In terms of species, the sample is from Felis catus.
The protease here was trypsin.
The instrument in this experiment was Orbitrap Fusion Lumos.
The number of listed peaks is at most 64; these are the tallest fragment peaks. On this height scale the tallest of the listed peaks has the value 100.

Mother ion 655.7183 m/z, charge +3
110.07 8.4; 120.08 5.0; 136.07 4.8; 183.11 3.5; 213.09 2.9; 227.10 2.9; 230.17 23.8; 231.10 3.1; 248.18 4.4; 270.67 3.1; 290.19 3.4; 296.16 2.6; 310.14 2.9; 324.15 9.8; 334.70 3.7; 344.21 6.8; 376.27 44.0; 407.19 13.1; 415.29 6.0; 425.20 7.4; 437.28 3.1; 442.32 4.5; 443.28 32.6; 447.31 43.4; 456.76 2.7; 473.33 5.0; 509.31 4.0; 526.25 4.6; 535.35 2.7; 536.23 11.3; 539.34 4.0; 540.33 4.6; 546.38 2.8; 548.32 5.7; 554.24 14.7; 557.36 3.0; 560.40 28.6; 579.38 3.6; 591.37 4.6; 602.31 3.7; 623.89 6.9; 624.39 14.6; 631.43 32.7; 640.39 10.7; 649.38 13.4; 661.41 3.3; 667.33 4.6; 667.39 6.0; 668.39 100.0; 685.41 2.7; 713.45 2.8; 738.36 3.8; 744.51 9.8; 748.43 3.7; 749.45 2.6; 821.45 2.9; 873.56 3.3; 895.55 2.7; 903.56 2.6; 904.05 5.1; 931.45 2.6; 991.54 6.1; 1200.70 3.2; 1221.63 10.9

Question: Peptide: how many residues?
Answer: Number of residues: 14.

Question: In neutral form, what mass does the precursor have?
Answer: The expression (m/z − 1.00728) × 3 evaluates to 1964.133 Da.

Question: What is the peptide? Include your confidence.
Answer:
* [TMT6plex]-NVPQPPETEIALAK[TMT6plex] - very high

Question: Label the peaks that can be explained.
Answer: 376.27 y1, 447.31 y2, 560.40 y3, 631.43 y4, 744.51 y5, 873.56 y6, 437.28 y6^2+, 1200.70 y9, 649.38 y10^2+, 344.21 b1, 443.28 b2, 540.33 b3, 668.39 b4, 991.54 b7, 1221.63 b9, 415.29 a2, 640.39 a4, 213.09 internal ET-18, 227.10 internal PE, 231.10 internal ET, 324.15 internal PPE, 425.20 internal PPET, 554.24 internal PPETE, 667.33 internal PPETEI, 230.17 tag ion

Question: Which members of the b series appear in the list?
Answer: b1, b2, b3, b4, b7 and b9.